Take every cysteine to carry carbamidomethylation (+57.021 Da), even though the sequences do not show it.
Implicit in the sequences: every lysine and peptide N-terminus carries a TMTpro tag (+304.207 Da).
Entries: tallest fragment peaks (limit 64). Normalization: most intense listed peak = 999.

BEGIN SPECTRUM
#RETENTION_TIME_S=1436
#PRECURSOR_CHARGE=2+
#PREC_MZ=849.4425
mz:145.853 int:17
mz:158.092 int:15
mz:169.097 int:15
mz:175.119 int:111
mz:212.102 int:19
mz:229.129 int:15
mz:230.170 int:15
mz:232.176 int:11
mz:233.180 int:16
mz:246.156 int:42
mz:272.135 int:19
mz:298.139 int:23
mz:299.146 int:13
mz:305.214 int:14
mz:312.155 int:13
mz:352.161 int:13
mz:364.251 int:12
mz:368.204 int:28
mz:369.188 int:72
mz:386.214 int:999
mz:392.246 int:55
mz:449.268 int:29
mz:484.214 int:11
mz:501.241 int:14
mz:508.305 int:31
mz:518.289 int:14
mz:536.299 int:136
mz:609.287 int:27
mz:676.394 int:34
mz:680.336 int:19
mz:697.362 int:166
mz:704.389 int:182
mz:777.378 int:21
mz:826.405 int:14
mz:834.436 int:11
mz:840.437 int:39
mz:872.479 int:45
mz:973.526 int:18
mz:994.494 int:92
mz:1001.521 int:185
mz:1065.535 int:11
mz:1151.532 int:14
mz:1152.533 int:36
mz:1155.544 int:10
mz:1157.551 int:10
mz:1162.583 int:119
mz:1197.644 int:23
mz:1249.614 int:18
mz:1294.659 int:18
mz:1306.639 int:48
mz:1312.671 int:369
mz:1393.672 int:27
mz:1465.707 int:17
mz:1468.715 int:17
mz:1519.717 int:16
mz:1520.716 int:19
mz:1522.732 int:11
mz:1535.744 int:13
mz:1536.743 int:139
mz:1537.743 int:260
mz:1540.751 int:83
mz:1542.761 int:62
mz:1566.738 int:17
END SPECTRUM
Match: SGSPAPAEPVDPNR 99%
Formula: C66[13C]7H117N19[15N]2O25
Mass error: -0.0 ppm
Protein's organism: Mus musculus
Precursor neutral mass: 1696.870 Da
Order not shown by the fragments: P6-A7, P9-V10, P12-N13
Ions assigned:
ion	m/z
y_1-17	158.092
PA internal	169.097
y_1	175.119
PN internal	212.102
y_2-17	272.135
PAE internal	298.139
cleaved tag	305.214
PVD internal	312.155
a_1	364.251
y_3-18	368.204
y_3-17	369.188
y_3	386.214
b_1	392.246
b_2	449.268
y_4-17	484.214
y_4	501.241
a_3	508.305
b_3-18	518.289
b_3	536.299
PAEPVD internal	609.287
a_5	676.394
y_6-17	680.336
y_6	697.362
b_5	704.389
y_7	826.405
precursor-18(2+)	840.437
b_7	872.479
a_8	973.526
y_9	994.494
b_8	1001.521
y_10	1065.535
y_11	1162.583
b_10	1197.644
y_12	1249.614
b_11-18	1294.659
y_13	1306.639
b_11	1312.671

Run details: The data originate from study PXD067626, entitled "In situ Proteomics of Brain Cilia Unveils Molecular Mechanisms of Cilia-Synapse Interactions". This one is from Mus musculus. Sample conditions: extract: streptavidin-enriched biotinylated proteins; fraction: fraction 2. Protein digestion was performed with trypsin. MS/MS fragmentation: HCD.